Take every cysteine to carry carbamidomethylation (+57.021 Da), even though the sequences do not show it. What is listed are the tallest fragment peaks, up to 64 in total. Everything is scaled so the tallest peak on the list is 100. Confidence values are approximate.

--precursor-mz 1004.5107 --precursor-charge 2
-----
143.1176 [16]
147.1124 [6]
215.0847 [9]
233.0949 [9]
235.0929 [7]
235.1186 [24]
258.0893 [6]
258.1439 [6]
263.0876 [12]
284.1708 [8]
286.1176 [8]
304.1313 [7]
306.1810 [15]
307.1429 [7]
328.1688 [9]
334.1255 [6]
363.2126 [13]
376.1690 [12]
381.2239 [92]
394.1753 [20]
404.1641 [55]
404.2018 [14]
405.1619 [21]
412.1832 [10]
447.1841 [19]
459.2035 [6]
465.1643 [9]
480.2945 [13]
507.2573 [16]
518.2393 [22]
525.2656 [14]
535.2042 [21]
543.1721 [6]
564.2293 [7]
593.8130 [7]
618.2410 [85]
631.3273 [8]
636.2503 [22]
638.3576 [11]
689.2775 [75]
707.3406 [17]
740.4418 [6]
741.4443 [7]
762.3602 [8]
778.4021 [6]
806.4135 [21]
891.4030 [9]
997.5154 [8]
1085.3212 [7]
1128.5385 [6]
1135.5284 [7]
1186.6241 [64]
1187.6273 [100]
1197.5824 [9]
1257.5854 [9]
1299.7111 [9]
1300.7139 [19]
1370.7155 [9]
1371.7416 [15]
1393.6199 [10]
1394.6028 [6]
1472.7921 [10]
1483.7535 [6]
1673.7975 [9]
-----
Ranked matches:
- [-17.0265]-QAQTILLEMGQYFQVQK | 0.90
Formula: C91H142N22O27S | Calculated monoisotopic mass: 2007.0135 Da | Precursor mass error: -3.3 ppm | Matched intensity: 10% | Backbone bonds with an ion: 7 of 16 | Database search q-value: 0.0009
Fragment ions: {"147.1124": "y1", "258.1439": "y2-NH3", "394.1753": "b4-H2O", "412.1832": "b4", "507.2573": "b5-H2O", "525.2656": "b5", "638.3576": "b6", "997.5154": "y8", "1128.5385": "y9", "1257.5854": "y10", "1483.7535": "y12"}

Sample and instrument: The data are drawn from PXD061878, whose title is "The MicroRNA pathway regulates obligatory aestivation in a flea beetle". The origin of the sample is Psylliodes chrysocephalus. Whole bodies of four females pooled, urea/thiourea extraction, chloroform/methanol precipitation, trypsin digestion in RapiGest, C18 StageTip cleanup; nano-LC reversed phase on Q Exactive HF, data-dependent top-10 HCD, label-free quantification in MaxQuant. Protease for the digest: trypsin. Ion dissociation was performed by HCD.